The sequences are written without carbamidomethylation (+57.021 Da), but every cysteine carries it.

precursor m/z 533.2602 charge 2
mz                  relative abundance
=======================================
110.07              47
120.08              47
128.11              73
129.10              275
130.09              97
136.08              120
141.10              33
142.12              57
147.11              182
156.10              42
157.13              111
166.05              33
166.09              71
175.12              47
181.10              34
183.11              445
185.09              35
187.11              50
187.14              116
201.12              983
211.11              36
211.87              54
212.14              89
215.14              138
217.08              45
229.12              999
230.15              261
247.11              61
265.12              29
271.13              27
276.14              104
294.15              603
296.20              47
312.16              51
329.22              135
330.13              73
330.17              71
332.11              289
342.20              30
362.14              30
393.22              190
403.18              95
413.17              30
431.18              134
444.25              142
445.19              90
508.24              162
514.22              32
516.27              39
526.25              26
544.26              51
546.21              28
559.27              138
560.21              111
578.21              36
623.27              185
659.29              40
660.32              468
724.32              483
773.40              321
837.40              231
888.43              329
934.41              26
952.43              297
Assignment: IDITDDVM(ox)K (99%)
Modified residues: oxidation on M8 | Monoisotopic mass: 1064.5060 Da | Precursor error: -0.1 ppm | Explained intensity: 79% | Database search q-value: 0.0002 | Protein's organism: Cupriavidus necator
Fragment matches: y1-H2O (129.10) | y1-NH3 (130.09) | y1 (147.11) | int IT-CO (187.14) | a2 (201.12) | b2-H2O (211.11) | int IT (215.14) | int TD (217.08) | b2 (229.12) | y2-CH4SO (230.15) | int VM(ox) (247.11) | y2-H2O (276.14) | y2 (294.15) | int DIT-H2O (312.16) | y3-CH4SO (329.22) | int DDV (330.13) | int DIT (330.17) | int TDD (332.11) | b3 (342.20) | int DVM(ox) (362.14) | y3 (393.22) | int TDDV (431.18) | y4-CH4SO (444.25) | int DITD (445.19) | y4 (508.24) | y5-CH4SO (559.27) | y5 (623.27) | y6-CH4SO (660.32) | y6 (724.32) | y7-CH4SO (773.40) | y7 (837.40) | y8-CH4SO (888.43) | y8 (952.43)

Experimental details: Source organism: Cupriavidus necator H16. Conditions of this sample: strain: Re2058/pCB113 (derived from H16); material: promoter pull-down eluate from crude protein extract; medium: mineral salts medium with canola oil and urea; treatment: promoter DNA pull-down. The digest was prepared with trypsin. Recorded on Q Exactive HF. Fragment peaks have been charge-reduced to 1+ wherever their charge could be determined.